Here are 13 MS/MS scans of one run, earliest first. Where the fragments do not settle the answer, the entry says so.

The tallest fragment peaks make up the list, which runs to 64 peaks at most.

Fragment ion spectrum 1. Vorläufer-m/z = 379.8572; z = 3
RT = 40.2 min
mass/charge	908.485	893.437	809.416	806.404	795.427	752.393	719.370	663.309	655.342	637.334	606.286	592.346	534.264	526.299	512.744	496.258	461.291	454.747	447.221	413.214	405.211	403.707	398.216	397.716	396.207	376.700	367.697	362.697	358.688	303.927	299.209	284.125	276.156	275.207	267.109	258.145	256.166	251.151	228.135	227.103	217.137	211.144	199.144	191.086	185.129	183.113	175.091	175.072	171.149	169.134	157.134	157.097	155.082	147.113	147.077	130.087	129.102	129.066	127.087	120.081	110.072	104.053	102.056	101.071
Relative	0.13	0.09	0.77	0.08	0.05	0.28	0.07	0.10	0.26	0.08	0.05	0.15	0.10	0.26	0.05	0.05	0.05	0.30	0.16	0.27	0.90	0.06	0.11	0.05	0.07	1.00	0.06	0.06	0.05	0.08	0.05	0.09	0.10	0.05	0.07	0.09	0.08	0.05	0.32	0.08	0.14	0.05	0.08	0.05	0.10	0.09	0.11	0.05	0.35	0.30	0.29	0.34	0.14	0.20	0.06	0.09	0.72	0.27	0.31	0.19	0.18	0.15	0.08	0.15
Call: LMSSEEWKK
Assignment confidence: 0.90
Alternative assignments: none found
Mods: none
Calculated mass: 1136.5536 Da
Matched intensity: 18%
Bond coverage: 7 of 8
Observed mass: 1136.550 Da
Residues the ladder does not order: none
Fragment ions:
102.056	immonium E
104.053	immonium M
129.102	y1-H2O
130.087	y1-NH3
147.113	y1
217.137	a2
275.207	y2
403.707	y6^2+
447.221	y7^2+
461.291	y3
512.744	y8^2+
719.370	y5
806.404	y6
893.437	y7
Likely also present: AGVVGPELHEK/3 at m/z 379.21, with b2 129.066, b3 228.135, y2 276.156, y3 413.214, y4 526.299, y5 655.342, y6 752.393, y7 809.416, y8 908.485

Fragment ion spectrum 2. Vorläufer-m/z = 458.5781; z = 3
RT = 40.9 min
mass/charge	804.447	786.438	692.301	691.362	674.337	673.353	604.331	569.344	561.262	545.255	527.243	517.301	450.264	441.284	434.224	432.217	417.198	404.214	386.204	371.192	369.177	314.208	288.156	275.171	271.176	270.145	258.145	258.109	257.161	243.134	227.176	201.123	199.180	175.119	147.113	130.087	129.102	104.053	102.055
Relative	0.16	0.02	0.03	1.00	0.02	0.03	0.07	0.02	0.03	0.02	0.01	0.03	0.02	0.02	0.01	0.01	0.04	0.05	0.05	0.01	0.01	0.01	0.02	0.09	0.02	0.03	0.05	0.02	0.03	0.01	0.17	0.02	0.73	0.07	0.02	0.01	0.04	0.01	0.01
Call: AKQAAVLMEQER
Assignment confidence: 0.90
Alternative assignments: none found
Mods: none
Calculated mass: 1372.7133 Da
Matched intensity: 6%
Bond coverage: 5 of 11
Observed mass: 1372.712 Da
Residues the ladder does not order: A1-V6, Q10-E11
Fragment ions:
102.055	immonium E
104.053	immonium M
175.119	y1
432.217	y3
561.262	y4
569.344	b6
692.301	y5
Likely also present: IISSIEQK/2 at m/z 459.27, with y1 147.113, b2 227.176, y2 275.171, b3 314.208, y3 404.214, y4 517.301, y5 604.331, y6 691.362, y7 804.447

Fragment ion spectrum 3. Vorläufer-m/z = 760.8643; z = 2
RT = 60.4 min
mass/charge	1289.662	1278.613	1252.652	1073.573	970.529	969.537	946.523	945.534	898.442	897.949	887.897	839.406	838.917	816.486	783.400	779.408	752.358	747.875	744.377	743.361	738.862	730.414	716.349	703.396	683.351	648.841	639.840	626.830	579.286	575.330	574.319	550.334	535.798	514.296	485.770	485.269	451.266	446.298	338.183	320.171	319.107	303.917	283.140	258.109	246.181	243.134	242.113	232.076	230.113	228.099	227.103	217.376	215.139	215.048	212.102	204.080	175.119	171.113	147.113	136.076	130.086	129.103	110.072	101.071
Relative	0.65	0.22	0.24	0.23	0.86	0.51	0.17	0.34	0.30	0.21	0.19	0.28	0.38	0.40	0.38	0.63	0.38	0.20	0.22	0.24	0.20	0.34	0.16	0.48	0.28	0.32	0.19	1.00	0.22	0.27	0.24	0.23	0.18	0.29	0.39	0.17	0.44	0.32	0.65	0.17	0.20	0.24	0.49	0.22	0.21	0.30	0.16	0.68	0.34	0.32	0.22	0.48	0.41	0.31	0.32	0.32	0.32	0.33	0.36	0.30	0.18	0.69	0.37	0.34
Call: AC[Carbamidomethyl]SEQEIQESIVK
Assignment confidence: 0.99
Alternative assignments: none found
Mods: carbamidomethylation on C2
Calculated mass: 1519.7188 Da
Matched intensity: 29%
Bond coverage: 10 of 12
Observed mass: 1519.714 Da
Residues the ladder does not order: A1-C2, S10-I11
Fragment ions:
101.071	immonium Q
129.103	y1-H2O
130.086	y1-NH3
147.113	y1
204.080	a2
232.076	b2
246.181	y2
319.107	b3
446.298	y4
575.330	y5
703.396	y6
716.349	y12-H2O^2+
752.358	precursor-NH3^2+
816.486	y7
945.534	y8
1073.573	y9
1289.662	y11

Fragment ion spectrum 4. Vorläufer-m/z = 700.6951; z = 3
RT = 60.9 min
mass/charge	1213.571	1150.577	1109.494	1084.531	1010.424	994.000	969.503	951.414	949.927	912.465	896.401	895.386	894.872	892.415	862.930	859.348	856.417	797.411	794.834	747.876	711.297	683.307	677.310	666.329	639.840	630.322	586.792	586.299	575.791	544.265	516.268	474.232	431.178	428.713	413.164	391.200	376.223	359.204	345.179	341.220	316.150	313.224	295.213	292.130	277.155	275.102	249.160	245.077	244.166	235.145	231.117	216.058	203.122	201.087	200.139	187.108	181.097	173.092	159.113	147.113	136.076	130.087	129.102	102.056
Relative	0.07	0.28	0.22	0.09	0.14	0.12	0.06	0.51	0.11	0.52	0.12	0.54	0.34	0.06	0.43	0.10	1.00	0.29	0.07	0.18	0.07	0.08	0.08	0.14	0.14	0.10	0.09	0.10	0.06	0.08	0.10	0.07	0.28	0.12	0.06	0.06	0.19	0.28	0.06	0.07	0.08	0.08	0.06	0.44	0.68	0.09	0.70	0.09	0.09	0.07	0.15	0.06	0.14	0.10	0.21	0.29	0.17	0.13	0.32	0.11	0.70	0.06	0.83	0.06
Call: IYVMVTDKPVC[Carbamidomethyl]KPC[Carbamidomethyl]YVK
Assignment confidence: 0.99
Alternative assignments: none found
Mods: carbamidomethylation on C11 and carbamidomethylation on C14
Calculated mass: 2099.0618 Da
Matched intensity: 42%
Bond coverage: 9 of 16
Observed mass: 2099.063 Da
Residues the ladder does not order: T6-D7, P9-K12, P13-V16
Fragment ions:
129.102	y1-H2O
130.087	y1-NH3
136.076	immonium Y
147.113	y1
249.160	a2
277.155	b2
345.179	int(TDK)
376.223	b3
575.791	y9^2+
639.840	y10^2+
666.329	y5
747.876	y12^2+
797.411	y13^2+
862.930	y14^2+
912.465	y15^2+
994.000	y16^2+
1150.577	y9
Likely also present: SVEDLPEGVDPSR/2 at m/z 700.34, with b2 187.108, b3 316.150, y3 359.204, b4 431.178, y4 474.232, b5 544.265, y6 630.322, y8 856.417, y9 969.503, y10 1084.531, y11 1213.571

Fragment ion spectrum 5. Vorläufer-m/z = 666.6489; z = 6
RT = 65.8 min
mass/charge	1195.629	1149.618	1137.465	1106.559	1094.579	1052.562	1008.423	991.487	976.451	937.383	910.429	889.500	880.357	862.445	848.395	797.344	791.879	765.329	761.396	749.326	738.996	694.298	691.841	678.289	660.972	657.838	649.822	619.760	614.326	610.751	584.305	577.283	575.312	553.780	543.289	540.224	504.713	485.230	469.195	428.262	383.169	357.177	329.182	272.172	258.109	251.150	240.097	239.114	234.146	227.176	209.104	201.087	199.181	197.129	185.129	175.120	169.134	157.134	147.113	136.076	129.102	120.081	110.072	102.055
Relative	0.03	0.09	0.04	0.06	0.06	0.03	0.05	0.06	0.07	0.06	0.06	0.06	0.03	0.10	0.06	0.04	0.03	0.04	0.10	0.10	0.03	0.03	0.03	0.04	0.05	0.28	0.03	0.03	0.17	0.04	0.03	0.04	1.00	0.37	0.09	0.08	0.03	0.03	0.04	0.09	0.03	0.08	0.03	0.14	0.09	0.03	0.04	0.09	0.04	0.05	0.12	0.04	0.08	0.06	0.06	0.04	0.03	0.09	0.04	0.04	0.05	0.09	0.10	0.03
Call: AHPAEMPKEDSTTFANREDSVVAETQLASHSPEEQR
Assignment confidence: 0.60
Alternative assignments: none of these (prob. 0.40)
Observed mass: 3993.850 Da
Fragment ions:
102.055	immonium E
110.072	immonium H
120.081	immonium F
175.120	y1
209.104	b2
485.230	y8^2+
577.283	y10^2+
691.841	y12^2+
738.996	b20^3+
791.879	y14^2+

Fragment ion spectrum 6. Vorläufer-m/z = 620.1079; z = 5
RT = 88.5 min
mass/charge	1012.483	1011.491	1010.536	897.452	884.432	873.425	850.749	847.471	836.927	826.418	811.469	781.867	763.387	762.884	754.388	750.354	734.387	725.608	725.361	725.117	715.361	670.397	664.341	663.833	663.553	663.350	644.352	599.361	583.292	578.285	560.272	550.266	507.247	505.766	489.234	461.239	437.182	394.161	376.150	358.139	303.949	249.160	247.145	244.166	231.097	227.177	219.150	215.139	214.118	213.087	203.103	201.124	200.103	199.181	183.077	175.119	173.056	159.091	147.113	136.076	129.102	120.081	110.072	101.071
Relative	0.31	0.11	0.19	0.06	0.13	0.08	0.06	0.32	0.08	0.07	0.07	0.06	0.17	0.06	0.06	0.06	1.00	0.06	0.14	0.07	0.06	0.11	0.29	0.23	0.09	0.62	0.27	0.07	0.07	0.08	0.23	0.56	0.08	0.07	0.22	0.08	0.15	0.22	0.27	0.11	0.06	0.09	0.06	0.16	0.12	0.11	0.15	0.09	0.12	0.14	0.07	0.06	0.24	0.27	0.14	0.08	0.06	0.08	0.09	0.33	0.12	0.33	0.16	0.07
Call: AQFVTC[Carbamidomethyl]GQDKLVHLWSSETHQPVWSR
Assignment confidence: 0.90
Alternative assignments: none found
Mods: carbamidomethylation on C6
Calculated mass: 3095.5036 Da
Matched intensity: 16%
Bond coverage: 7 of 25
Observed mass: 3095.503 Da
Residues the ladder does not order: A1-Q2, F3-V4, T5-L14, W15-E18, T19-Q21, V23-S25
Fragment ions:
101.071	immonium Q
110.072	immonium H
120.081	immonium F
159.091	immonium W
175.119	y1
183.077	b2-NH3
200.103	b2
505.766	y8^2+
644.352	y5
750.354	y12^2+
850.749	b22^3+
884.432	y22^3+
Likely also present: ETYLAILM[Oxidation]DR/2 at m/z 620.82, with b2 231.097, b3 394.161, y3 437.182, b4 507.247, y4 550.266, b5 578.285, y5 663.350, y6 734.387, y7 847.471, y8 1010.536

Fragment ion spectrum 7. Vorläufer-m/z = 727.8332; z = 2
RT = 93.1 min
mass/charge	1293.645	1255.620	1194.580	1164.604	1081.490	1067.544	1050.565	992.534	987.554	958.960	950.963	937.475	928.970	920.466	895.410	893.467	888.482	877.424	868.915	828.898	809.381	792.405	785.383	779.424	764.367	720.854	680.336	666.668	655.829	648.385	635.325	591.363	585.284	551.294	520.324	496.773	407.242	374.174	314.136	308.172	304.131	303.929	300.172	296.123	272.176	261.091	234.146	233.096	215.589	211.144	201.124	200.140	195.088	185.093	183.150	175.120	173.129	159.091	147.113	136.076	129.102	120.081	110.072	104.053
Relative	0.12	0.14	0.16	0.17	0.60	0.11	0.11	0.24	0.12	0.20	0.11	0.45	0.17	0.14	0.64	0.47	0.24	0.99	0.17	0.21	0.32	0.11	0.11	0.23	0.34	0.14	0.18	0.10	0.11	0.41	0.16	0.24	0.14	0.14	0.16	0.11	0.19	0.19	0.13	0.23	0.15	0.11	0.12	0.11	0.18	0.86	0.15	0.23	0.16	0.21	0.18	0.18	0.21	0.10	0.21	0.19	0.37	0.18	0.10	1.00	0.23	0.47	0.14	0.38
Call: MEIWMENFAQR
Assignment confidence: 0.99
Alternative assignments: none found
Mods: none
Calculated mass: 1453.6482 Da
Matched intensity: 28%
Bond coverage: 6 of 10
Observed mass: 1453.652 Da
Residues the ladder does not order: M1-E2, N7-Q10
Fragment ions:
104.053	immonium M
120.081	immonium F
159.091	immonium W
175.120	y1
233.096	a2
261.091	b2
374.174	b3
635.325	y5
764.367	y6
895.410	y7
1081.490	y8
1194.580	y9

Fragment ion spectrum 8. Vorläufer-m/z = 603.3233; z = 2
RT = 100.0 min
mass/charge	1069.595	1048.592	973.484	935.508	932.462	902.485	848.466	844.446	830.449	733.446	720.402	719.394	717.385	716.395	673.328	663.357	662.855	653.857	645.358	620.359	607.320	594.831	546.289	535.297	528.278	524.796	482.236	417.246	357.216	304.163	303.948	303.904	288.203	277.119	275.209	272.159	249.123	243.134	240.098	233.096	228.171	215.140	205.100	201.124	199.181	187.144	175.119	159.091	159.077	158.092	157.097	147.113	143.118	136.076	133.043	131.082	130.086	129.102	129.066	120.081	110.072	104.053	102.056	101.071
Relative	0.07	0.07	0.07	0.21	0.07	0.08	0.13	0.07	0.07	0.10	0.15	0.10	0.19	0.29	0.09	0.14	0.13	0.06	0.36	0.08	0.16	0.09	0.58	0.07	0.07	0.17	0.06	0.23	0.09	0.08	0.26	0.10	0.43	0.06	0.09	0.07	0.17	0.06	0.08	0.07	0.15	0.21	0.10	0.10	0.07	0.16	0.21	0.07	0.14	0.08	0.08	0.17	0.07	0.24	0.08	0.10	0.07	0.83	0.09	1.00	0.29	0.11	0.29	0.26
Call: ILHDFYIER
Assignment confidence: 0.85
Alternative assignments: none of these (prob. 0.15)
Mods: none
Calculated mass: 1204.6241 Da
Matched intensity: 24%
Bond coverage: 3 of 8
Observed mass: 1204.632 Da
Residues the ladder does not order: I1-Y6
Fragment ions:
102.056	immonium E
110.072	immonium H
120.081	immonium F
136.076	immonium Y
158.092	y1-NH3
175.119	y1
199.181	a2
304.163	y2
417.246	y3
902.485	b7

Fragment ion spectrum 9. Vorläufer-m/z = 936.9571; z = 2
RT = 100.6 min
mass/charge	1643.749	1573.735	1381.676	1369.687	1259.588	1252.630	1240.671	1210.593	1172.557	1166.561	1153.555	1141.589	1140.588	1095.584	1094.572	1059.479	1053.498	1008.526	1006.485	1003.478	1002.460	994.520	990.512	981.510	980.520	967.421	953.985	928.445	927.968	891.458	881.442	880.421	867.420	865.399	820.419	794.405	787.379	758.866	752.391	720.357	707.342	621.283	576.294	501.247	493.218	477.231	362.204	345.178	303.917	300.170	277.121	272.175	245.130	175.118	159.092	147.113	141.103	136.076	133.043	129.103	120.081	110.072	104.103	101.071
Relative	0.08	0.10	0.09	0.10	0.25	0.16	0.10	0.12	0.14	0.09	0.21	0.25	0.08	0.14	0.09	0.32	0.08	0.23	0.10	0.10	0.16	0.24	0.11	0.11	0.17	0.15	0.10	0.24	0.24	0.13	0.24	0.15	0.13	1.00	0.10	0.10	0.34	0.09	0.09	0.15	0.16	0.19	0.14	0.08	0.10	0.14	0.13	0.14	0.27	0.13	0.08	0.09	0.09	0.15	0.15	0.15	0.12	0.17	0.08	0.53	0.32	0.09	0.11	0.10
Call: KTDFEVFDALMVDSQK
Assignment confidence: 0.99
Alternative assignments: none found
Mods: none
Calculated mass: 1871.8975 Da
Matched intensity: 36%
Bond coverage: 13 of 15
Observed mass: 1871.900 Da
Residues the ladder does not order: K1-T2, S14-Q15
Fragment ions:
101.071	immonium Q
120.081	immonium F
129.103	y1-H2O
147.113	y1
345.178	b3
362.204	y3
477.231	y4
576.294	y5
621.283	b5
707.342	y6
720.357	b6
820.419	y7
867.420	b7
891.458	y8
927.968	precursor-H2O^2+
928.445	precursor-NH3^2+
1006.485	y9
1053.498	b9
1153.555	y10
1166.561	b10
1252.630	y11
1381.676	y12
1643.749	y14
Likely also present: FDGGEEVFLSGEFNSLK/2 at m/z 937.95, with y7 794.405, y8 881.442, y9 994.520, y10 1141.589

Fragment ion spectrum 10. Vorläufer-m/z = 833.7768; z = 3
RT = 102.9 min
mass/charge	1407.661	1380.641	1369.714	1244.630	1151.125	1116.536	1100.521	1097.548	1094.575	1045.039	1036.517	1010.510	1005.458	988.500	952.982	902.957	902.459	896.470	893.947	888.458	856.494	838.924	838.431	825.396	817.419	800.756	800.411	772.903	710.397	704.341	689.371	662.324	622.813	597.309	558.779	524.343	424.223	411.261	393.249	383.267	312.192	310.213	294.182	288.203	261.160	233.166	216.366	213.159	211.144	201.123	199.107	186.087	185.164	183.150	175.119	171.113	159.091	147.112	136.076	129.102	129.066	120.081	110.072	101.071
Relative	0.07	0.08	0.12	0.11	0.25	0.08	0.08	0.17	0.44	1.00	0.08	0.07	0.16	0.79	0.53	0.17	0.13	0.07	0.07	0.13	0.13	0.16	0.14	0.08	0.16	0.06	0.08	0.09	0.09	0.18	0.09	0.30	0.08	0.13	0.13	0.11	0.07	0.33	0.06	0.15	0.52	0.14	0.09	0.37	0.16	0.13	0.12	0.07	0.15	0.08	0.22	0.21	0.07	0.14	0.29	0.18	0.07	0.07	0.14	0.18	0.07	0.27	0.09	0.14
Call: TPLVLATQMC[Carbamidomethyl]RPTIC[Carbamidomethyl]QLLIDR
Assignment confidence: 0.90
Alternative assignments: none found
Mods: carbamidomethylation on C10 and carbamidomethylation on C15
Calculated mass: 2498.3171 Da
Matched intensity: 58%
Bond coverage: 9 of 20
Observed mass: 2498.309 Da
Residues the ladder does not order: T1-P2, C10-D20
Fragment ions:
101.071	immonium Q
171.113	a2
175.119	y1
183.150	int(PL-CO)
185.164	int(LV-CO)
199.107	b2
211.144	int(PL)
213.159	int(LV)
294.182	b3-H2O
310.213	int(PLV)
312.192	b3
383.267	a4
393.249	b4-H2O
411.261	b4
524.343	b5
772.903	y12^2+
838.431	y13^2+
893.947	y14-NH3^2+
902.459	y14^2+
902.957	y14^2+ iso1
952.982	y15^2+
988.500	y16^2+
1036.517	y17-NH3^2+
1045.039	y17^2+
1094.575	y18^2+
1097.548	b10-H2O
1151.125	y19^2+

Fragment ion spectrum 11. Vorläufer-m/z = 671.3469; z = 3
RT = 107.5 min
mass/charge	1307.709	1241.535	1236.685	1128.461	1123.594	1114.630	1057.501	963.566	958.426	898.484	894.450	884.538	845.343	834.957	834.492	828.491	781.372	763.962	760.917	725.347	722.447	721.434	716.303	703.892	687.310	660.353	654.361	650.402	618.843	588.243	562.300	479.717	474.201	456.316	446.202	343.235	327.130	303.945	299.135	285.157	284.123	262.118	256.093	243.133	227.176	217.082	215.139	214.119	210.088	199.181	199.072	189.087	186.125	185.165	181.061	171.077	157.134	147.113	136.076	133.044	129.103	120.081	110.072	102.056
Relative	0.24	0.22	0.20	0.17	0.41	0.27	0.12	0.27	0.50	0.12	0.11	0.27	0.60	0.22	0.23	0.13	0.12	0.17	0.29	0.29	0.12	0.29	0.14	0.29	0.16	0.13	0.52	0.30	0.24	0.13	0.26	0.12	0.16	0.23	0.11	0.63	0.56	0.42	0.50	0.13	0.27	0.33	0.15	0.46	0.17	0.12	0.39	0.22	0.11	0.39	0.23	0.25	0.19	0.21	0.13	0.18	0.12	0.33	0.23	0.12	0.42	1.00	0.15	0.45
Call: ESGAFNVALC[Carbamidomethyl]ELAGHLPVK
Assignment confidence: 0.99
Alternative assignments: none found
Mods: carbamidomethylation on C10
Calculated mass: 2011.0197 Da
Matched intensity: 60%
Bond coverage: 12 of 18
Observed mass: 2011.019 Da
Residues the ladder does not order: E1-S2, G3-F5, E11-L12, G14-H15, P17-V18
Fragment ions:
102.056	a1
110.072	immonium H
120.081	immonium F
129.103	y1-H2O
133.044	immonium C(cam)
147.113	y1
186.125	int(NV-CO)
189.087	a2
199.072	b2-H2O
214.119	int(NV)
215.139	int(EL-CO)
217.082	b2
243.133	int(EL)
256.093	b3-H2O
262.118	int(FN)
285.157	int(NVA)
327.130	b4-H2O
343.235	y3
456.316	y4
474.201	b5-H2O
562.300	y10^2+
588.243	b6-H2O
618.843	y11^2+
650.402	y6
654.361	y12^2+
687.310	b7-H2O
703.892	y13^2+
721.434	y7
760.917	y14^2+
898.484	y17^2+
963.566	y9
1123.594	y10
1236.685	y11
1307.709	y12

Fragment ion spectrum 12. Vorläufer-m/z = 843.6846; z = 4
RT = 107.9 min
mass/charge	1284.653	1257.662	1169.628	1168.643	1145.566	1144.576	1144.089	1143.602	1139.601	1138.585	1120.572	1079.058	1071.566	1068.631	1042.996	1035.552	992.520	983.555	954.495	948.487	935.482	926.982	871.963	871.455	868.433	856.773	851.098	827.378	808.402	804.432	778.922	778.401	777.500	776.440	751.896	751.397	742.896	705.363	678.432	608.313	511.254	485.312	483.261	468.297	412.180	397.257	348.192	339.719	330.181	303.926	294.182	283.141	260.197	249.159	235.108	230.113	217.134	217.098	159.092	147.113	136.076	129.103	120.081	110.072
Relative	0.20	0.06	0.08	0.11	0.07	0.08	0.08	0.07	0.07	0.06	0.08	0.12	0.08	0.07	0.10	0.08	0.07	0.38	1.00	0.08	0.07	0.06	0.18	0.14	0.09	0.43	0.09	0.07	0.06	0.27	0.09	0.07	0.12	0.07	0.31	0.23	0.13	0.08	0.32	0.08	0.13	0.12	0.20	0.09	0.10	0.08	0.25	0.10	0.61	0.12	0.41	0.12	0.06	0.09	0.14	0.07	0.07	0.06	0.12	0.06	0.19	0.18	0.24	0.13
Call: FSLYPPVPGQESSLQWAGMKFEDVPIAHIK
Assignment confidence: 0.99
Alternative assignments: none found
Mods: none
Calculated mass: 3370.7060 Da
Matched intensity: 71%
Bond coverage: 19 of 29
Observed mass: 3370.709 Da
Residues the ladder does not order: F1-S2, P8-Q10, S13-L14, W16-A17, G18-K20, F21-D23, P25-I26
Fragment ions:
110.072	immonium H
120.081	immonium F
129.103	y1-H2O
136.076	immonium Y
147.113	y1
159.092	immonium W
217.098	b2-H2O
235.108	b2
260.197	y2
283.141	int(PGQ)
294.182	int(PPV)
330.181	b3-H2O
339.719	y6^2+
348.192	b3
397.257	y3
412.180	int(PGQE)
468.297	y4
483.261	a4
511.254	b4
608.313	b5
678.432	y6
705.363	b6
742.896	y13^2+
776.440	a7
777.500	y7
804.432	b7
856.773	y23^3+
871.455	y15^2+
871.963	y15^2+ iso1
926.982	y16-NH3^2+
935.482	y16^2+
954.495	y26^3+
1035.552	y18^2+
1079.058	y19^2+
1143.602	y20^2+
1168.643	y10
1284.653	y23^2+

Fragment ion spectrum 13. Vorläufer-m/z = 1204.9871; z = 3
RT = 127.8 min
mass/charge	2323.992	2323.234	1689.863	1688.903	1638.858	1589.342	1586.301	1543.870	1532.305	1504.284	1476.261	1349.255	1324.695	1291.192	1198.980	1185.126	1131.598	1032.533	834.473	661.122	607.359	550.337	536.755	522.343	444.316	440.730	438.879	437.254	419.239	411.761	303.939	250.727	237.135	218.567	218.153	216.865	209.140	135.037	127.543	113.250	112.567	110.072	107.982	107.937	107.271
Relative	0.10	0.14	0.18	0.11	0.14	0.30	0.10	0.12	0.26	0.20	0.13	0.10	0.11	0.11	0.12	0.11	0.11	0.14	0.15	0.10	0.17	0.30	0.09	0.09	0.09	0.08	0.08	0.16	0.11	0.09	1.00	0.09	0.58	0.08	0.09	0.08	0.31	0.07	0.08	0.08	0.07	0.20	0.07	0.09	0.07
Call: HVTVIGGGLMGAGIAQVAAATGHTVVLVDQTEDILAK
Assignment confidence: 0.90
Alternative assignments: none found
Mods: none
Calculated mass: 3611.9345 Da
Matched intensity: 50%
Bond coverage: 12 of 36
Observed mass: 3611.939 Da
Residues the ladder does not order: H1-V2, T3-V4, G7-L9, G11-H23, T24-V26, D29-D33, A36-K37
Fragment ions:
110.072	immonium H
209.140	a2
218.153	y2
237.135	b2
419.239	b4-H2O
437.254	b4
444.316	y4
522.343	a5
550.337	b5
607.359	b6
834.473	b9
1032.533	y9
1131.598	y10
1185.126	b26^2+
1198.980	precursor-H2O^3+
1324.695	y27^2+
1532.305	y32^2+
1543.870	y14
1688.903	y35^2+
1689.863	b35-NH3^2+

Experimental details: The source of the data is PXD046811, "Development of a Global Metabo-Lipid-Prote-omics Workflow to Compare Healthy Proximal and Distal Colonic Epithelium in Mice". The material is from Mus musculus. Sample conditions: genotype: wild type; health: healthy. The digestion used trypsin. Note that the data were acquired on Q Exactive HF-X with HCD fragmentation.